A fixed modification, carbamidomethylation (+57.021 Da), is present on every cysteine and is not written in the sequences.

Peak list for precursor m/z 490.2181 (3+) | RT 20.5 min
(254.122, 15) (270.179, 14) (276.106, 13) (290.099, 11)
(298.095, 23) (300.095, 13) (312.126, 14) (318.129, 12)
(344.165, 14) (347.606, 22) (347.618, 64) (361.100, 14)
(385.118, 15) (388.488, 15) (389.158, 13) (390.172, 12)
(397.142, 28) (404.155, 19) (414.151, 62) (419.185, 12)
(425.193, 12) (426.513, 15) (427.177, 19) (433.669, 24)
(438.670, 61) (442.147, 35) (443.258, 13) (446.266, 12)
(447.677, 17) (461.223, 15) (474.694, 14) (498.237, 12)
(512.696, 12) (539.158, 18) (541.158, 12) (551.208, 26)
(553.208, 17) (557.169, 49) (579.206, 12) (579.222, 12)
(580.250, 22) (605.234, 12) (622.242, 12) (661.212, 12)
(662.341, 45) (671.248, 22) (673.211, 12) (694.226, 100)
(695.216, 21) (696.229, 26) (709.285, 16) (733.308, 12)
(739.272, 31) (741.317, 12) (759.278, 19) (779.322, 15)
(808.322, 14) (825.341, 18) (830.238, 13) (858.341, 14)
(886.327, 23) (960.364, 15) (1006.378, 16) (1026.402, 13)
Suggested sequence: HCSGHDLSEWLK 0.99
PTMs: only the fixed ones | Chemical formula: C63H93N19O20S | Precursor error: -16.3 ppm | Cleavages seen: 9 of 11 | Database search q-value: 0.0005
Peaks accounted for:
b2: 298.095
b6++: 347.618
b3: 385.118
int SGHD: 397.142
b7++: 404.155
a4: 414.151
b8-H2O++: 438.670
b4: 442.147
y3: 446.266
b8++: 447.677
a5: 551.208
b5: 579.206
b10++: 605.234
y5: 662.341
b6: 694.226

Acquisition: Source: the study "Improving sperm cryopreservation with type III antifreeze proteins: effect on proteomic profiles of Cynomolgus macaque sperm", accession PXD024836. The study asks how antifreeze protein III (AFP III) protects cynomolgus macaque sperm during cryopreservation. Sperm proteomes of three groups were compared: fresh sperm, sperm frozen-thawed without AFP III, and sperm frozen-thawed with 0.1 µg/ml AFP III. Conditions of this sample: organism: Macaca fascicularis; material: sperm. The digesting enzyme was trypsin. What were the spectra measured on? timsTOF Pro.